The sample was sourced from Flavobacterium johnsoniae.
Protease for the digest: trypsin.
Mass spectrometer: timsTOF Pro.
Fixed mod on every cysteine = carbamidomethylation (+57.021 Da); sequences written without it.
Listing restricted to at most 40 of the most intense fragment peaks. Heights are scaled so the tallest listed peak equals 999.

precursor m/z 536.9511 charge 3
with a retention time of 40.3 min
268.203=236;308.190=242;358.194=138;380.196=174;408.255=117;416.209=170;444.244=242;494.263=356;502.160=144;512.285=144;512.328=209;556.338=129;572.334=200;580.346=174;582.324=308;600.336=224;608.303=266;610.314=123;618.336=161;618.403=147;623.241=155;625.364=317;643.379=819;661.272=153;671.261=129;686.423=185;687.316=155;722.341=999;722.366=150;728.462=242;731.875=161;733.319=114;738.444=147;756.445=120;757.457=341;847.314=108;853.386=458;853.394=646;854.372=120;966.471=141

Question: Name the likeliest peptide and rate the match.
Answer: AKTASLAIMNNPSYK 99%

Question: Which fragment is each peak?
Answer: 494.263 y4; 572.334 b6; 608.303 y5; 610.314 y11-H2O++; 625.364 b7-H2O; 643.379 b7; 722.341 y6; 731.875 b14++; 738.444 b8-H2O; 853.386 y7; 966.471 y8